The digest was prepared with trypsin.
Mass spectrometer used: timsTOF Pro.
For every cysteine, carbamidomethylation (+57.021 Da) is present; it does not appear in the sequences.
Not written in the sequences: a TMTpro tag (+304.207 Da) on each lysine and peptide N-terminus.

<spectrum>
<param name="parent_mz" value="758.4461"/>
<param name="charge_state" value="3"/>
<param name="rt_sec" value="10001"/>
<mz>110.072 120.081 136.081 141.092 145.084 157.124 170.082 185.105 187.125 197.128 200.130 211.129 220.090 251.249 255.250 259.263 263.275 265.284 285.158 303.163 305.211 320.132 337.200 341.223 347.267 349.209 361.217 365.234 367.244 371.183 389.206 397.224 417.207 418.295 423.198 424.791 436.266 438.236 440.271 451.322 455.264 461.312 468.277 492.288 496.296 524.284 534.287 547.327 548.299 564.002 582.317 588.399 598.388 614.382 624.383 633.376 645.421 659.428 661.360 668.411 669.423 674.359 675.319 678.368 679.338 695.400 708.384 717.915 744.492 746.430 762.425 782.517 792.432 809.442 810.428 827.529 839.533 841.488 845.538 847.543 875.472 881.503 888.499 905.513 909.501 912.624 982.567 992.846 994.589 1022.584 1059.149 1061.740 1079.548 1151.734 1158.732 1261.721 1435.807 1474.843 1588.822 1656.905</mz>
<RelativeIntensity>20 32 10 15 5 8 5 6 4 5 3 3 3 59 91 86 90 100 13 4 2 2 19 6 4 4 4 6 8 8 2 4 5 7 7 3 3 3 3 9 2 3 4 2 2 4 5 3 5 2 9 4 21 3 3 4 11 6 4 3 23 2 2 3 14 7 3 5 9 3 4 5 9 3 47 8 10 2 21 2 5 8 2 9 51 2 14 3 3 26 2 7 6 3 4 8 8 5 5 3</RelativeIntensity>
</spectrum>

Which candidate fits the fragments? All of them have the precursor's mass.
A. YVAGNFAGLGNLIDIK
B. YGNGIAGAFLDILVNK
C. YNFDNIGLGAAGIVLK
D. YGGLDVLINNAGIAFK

Answer D: YGGLDVLINNAGIAFK. Matches (b and y ions) = 4 for A, 3 for B, 3 for C and 11 for D.

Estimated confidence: 99%
Peaks accounted for: {"120.08": "imm. F", "451.32": "y1", "455.26": "int. LINN", "468.28": "b1", "582.32": "b3", "598.39": "y2", "669.42": "y3", "695.40": "b4", "782.52": "y4", "792.43": "b5-H2O", "810.43": "b5", "839.53": "y5", "881.50": "a6", "909.50": "b6", "994.59": "a7", "1022.58": "b7"}